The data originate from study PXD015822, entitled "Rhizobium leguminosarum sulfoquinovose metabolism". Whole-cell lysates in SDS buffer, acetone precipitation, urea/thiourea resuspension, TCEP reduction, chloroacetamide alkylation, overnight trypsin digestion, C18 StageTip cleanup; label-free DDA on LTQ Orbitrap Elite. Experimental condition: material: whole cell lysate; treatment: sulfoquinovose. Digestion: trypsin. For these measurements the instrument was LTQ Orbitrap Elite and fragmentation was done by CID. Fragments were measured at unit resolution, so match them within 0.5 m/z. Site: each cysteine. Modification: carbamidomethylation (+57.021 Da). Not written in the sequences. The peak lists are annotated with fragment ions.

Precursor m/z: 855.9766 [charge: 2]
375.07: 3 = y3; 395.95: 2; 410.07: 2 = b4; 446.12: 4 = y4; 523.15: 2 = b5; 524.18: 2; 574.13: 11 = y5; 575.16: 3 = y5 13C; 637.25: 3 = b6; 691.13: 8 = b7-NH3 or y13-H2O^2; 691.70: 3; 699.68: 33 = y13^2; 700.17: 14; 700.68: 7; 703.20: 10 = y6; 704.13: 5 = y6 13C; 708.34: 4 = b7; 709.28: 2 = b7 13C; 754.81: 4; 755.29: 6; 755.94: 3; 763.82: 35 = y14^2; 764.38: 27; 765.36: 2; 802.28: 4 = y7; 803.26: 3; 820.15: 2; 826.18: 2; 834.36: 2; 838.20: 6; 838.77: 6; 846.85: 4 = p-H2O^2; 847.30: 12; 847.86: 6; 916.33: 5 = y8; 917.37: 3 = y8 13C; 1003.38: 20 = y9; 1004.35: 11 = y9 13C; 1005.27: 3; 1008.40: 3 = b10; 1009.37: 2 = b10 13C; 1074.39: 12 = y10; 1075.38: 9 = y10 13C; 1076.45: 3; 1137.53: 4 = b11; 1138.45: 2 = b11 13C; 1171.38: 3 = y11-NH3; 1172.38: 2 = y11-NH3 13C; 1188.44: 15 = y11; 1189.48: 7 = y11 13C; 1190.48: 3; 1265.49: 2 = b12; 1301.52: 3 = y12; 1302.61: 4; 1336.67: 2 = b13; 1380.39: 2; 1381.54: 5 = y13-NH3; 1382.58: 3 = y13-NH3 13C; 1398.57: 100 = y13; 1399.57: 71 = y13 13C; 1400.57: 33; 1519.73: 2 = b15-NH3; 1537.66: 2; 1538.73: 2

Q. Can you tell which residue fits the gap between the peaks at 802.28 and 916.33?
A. Observed 114.05, residue mass 114.04, matched to asparagine (N).

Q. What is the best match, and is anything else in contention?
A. ALKPLNASNVEQATVR, almost certain, 99%

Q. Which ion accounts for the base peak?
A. Ion y13 is the peak at m/z 1398.57: the last 13 residues (PLNASNVEQATVR), charge 1+.